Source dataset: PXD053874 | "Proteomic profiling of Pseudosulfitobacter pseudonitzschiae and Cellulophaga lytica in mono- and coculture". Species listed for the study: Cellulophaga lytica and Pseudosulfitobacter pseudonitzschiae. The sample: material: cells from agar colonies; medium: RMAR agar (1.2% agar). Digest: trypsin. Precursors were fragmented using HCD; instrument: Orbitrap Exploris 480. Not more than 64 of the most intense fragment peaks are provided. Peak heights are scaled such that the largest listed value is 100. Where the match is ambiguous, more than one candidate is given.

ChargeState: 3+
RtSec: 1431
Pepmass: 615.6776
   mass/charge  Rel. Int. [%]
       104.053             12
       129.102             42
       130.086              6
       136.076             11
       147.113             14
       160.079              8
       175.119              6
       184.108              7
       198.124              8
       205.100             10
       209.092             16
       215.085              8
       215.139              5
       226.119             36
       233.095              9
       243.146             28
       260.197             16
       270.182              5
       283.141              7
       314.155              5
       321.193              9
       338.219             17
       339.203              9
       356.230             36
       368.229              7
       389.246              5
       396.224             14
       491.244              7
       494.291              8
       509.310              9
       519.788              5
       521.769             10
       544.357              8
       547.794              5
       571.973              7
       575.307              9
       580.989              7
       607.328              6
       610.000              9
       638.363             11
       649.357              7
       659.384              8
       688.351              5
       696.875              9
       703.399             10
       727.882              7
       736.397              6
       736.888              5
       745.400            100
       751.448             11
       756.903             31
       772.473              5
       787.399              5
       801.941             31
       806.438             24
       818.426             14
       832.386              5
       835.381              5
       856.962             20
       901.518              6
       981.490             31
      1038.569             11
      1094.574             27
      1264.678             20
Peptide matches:
1. NKLPQGIIYDKADELK (99%)
PTMs: none
Formula: C83H137N21O26
Intensity explained: 64%
Organism: Cellulophaga lytica
Measured neutral mass: 1844.011 Da
Explained peaks: y13++ 745.40, y1-H2O+ 129.10, b2-NH3+ 226.12, b3+ 356.23, y14++ 801.94, y8+ 981.49, b2+ 243.15, y9+ 1094.57, y11+ 1264.68, b3-H2O+ 338.22, y2+ 260.20, y7+ 818.43, int LPQG 396.22, y1+ 147.11, b7+ 751.45, b6+ 638.36, imm(Y) 136.08, y6+ 703.40, y12++ 696.88, parent-NH3+++ 610.00, int PQGII 509.31, b3-NH3+ 339.20, y5+ 575.31, int PQG 283.14, y8++ 491.24, y13-H2O++ 736.40, y1-NH3+ 130.09, y9++ 547.79, y13-NH3++ 736.89
Apparently also in the isolation window: MTVSQMKHEIDKAGLR/3 at m/z 615.32, with y1+ 175.12, b2+ 233.10, y5+ 544.36, y6+ 659.38, y7+ 772.47, y9+ 1038.57